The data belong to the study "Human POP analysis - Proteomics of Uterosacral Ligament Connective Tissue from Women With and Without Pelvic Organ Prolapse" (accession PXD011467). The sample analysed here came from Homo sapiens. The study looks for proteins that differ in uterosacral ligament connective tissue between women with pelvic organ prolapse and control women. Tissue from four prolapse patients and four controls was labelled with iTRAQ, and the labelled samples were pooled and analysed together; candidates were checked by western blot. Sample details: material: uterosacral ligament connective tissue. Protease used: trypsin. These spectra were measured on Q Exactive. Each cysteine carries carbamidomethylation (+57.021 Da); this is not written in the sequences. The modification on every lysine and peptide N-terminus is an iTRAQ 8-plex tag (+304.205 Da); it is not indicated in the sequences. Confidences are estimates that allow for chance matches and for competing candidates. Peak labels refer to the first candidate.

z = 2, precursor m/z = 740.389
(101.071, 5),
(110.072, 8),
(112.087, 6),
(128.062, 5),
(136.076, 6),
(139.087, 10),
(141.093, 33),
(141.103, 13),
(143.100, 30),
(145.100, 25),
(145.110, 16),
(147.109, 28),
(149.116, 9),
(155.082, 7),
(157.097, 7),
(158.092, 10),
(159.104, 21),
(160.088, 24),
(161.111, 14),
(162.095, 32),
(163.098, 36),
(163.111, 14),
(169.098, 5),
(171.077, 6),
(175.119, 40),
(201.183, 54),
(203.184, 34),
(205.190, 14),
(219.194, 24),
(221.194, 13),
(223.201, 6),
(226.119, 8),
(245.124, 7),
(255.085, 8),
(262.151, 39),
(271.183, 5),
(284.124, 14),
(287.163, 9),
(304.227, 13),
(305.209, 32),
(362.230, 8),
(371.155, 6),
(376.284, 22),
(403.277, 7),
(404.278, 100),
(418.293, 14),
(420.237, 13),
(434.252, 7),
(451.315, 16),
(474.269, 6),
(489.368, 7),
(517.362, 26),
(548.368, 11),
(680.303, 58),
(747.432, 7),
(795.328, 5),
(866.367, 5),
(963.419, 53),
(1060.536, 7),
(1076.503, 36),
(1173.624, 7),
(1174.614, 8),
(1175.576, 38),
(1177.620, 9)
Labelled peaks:
mz,ion
112.09,imm. R-17
158.09,y1-17
175.12,y1
245.12,y2-17
262.15,y2
284.12,internal PAN[Deamidated]
371.16,internal PAN[Deamidated]S
376.28,a1
404.28,b1
489.37,a2
517.36,b2
680.30,y6
795.33,y7
866.37,y8
963.42,y9
1076.50,y10
Best candidate: VLPAN[Deamidated]SMAESR [secure]
Formula: C55[13C]7H106N17[15N]O21S
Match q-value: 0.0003
From protein: Plasma membrane calcium-transporting ATPase 4 (ATP2B4, P23634)
Location: 8-18
Species: Homo sapiens
Precursor neutral mass: 1478.763 Da
Residues whose order the peaks leave open: S6-E9